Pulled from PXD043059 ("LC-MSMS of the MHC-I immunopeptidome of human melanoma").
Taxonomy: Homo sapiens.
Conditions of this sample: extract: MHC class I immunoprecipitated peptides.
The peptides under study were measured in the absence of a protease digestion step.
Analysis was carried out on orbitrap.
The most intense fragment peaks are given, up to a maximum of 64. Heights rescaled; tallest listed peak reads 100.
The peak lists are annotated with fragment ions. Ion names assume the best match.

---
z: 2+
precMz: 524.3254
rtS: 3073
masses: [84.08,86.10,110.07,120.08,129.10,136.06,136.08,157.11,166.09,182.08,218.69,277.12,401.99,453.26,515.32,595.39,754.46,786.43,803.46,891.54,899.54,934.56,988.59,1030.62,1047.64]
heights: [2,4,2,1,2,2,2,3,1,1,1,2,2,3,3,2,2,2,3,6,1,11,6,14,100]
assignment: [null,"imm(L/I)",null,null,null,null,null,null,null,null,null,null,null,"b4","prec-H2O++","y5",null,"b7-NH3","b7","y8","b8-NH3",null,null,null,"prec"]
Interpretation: RPAQPPRLL 90%
Chemical formula: C47H82N16O11
Explained intensity: 70%
Cleavages seen: 3 of 8
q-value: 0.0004